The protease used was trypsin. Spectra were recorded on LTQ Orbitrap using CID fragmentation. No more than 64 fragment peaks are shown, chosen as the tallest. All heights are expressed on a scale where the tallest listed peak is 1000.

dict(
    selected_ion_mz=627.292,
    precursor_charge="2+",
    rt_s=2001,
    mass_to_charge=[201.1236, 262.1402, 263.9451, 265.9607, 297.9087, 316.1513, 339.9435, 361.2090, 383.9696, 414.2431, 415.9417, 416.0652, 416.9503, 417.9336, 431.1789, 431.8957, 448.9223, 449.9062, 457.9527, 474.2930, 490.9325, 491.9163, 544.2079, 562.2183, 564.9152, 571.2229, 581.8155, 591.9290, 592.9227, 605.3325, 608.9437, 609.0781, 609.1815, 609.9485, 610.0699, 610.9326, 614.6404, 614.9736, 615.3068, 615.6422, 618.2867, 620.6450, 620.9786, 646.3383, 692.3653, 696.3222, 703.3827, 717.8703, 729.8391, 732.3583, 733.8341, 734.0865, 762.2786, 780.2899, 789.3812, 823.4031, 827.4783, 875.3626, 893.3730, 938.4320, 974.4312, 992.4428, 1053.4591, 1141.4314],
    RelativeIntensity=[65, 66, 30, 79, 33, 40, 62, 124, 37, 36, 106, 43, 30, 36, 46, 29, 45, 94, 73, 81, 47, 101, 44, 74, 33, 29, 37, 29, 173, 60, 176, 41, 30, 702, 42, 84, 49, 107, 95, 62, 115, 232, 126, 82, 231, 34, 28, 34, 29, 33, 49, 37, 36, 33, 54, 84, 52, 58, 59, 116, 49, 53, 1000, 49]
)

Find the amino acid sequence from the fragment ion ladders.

The neutral mass is 1252.569 Da for the 2+ precursor at m/z 627.292.

Stepping through the y ions from the C-terminus, beginning from water plus a proton (19.018):
y2 262.1402: +243.1224 = possibly D + K, or R + S (order not shown)
y3 361.2090: +99.0688 = V
y4 474.2930: +113.0840 = L/I
y5 605.3325: +131.0395 = M
y6 692.3653: +87.0328 = S
y7 823.4031: +131.0378 = M
y8 938.4320: +115.0289 = D
y9 1053.4591: +115.0271 = D
MH+ minus the last y ion: 200.12 = possibly L/I + S, or T + V (order not shown)

b ladder, read from the N-terminal end, beginning with a proton (1.007):
b2 201.1236: +200.1163 = possibly L/I + S, or T + V (order not shown)
b3 316.1513: +115.0277 = D
b4 431.1789: +115.0276 = D
b5 562.2183: +131.0394 = M
b7 780.2899: +218.0716 = possibly A + M(+15.99), or M + S (order not shown)
b8 893.3730: +113.0831 = L/I
b9 992.4428: +99.0698 = V
MH+ minus water minus the last b ion: 243.12 = possibly D + K, or R + S (order not shown)

That gives [200.1163]DDMSMLV[243.1224]; these steps do not settle the rest. Mass does not tell L from I, so L stands for either.

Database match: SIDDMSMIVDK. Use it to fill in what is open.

200.1163 Da is SI, whose residues add up to 200.116.
243.1224 Da is DK, whose residues add up to 243.122.
Whole peptide: calculated 1252.568 Da, measured 1252.569.

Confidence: confident
Peak assignments: 201.1236: b2, 262.1402: y2, 316.1513: b3, 361.2090: y3, 431.1789: b4, 474.2930: y4, 544.2079: b5-H2O, 562.2183: b5, 605.3325: y5, 618.2867: precursor-H2O++, 692.3653: y6, 762.2786: b7-H2O, 780.2899: b7, 823.4031: y7, 875.3626: b8-H2O, 893.3730: b8, 938.4320: y8, 974.4312: b9-H2O, 992.4428: b9, 1053.4591: y9